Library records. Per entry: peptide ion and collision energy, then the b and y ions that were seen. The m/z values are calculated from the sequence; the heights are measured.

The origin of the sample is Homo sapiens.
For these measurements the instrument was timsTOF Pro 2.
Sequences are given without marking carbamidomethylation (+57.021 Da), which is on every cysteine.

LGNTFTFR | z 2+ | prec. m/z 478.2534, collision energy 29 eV
322.187 | 57 "y2+"
386.203 | 45 "b4+"
423.235 | 52 "y3+"
570.303 | 64 "y4+"
671.351 | 69 "y5+"
785.394 | 100 "y6+"
842.416 | 76 "y7+"

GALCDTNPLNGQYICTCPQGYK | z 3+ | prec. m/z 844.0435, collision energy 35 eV
367.198 | 38 "y3+"
402.181 | 50 "b4+"
427.197 | 50 "y7++"
507.213 | 56 "y8++"
517.208 | 25 "b5+"
563.755 | 47 "y9++"
592.309 | 35 "y5+"
618.255 | 39 "b6+"
645.286 | 45 "y10++"
709.316 | 46 "y11++"
732.298 | 39 "b7+"
737.826 | 76 "y12++"
752.340 | 100 "y6+"
794.848 | 36 "y13++"
829.351 | 34 "b8+"
851.390 | 29 "y14++"
853.387 | 44 "y7+"
899.916 | 36 "y15++"
942.435 | 45 "b9+"
1007.461 | 26 "y17++"
1013.418 | 37 "y8+"
1056.478 | 20 "b10+"
1064.975 | 25 "y18++"
1113.499 | 23 "b11+"
1126.502 | 44 "y9+"
1144.990 | 34 "y19++"
1241.558 | 32 "b12+"
1289.565 | 25 "y10+"
1417.624 | 7 "y11+"
1474.645 | 19 "y12+"

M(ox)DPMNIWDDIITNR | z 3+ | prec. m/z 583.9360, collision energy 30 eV
390.210 | 47 "y3+"
503.294 | 100 "y4+"
605.206 | 52 "b5+"
616.378 | 28 "y5+"
718.290 | 36 "b6+"
731.405 | 26 "y6+"
744.369 | 64 "y12++"
846.432 | 29 "y7+"
1032.511 | 27 "y8+"